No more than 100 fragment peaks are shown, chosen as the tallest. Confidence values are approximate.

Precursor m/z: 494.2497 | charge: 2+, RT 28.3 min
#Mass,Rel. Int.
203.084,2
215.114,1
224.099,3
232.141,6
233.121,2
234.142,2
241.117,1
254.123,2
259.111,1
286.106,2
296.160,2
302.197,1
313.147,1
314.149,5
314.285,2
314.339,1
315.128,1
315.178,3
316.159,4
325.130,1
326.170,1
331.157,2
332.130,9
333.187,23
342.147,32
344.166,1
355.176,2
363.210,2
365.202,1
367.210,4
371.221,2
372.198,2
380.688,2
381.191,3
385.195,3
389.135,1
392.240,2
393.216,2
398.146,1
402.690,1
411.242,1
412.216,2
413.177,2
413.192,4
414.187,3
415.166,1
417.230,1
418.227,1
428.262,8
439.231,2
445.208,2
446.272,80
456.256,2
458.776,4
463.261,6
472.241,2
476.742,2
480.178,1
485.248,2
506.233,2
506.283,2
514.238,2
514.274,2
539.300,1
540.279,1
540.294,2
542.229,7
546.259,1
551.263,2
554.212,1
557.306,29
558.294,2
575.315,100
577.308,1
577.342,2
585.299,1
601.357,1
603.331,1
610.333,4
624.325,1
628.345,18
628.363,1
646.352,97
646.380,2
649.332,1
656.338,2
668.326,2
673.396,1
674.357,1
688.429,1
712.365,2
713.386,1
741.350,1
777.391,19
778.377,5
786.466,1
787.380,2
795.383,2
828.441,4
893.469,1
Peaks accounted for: 232.14 (y2), 333.19 (y3), 446.27 (y4), 575.32 (y5), 646.35 (y6), 777.39 (y7), 342.15 (b3), 542.23 (b5), 215.11 (y2-17), 315.18 (y3-18), 316.16 (y3-17), 428.26 (y4-18), 557.31 (y5-18), 558.29 (y5-17), 628.35 (y6-18), 380.69 (y7-17(2+)), 485.25 (precursor-18(2+)), 203.08 (internal-MA), 332.13 (internal-MAE), 445.21 (internal-MAEL)
Top candidate: (-18.01)-EVMAELTGR
Estimated probability: 0.75
Measured neutral mass: 986.485 Da

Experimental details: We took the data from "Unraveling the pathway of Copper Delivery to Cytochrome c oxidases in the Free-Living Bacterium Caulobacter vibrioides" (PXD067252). Species of origin: Caulobacter vibrioides NA1000. The sample: strain: NA1000; material: whole cells. Enzymatic digestion was performed using trypsin. MS/MS acquired on timsTOF Pro.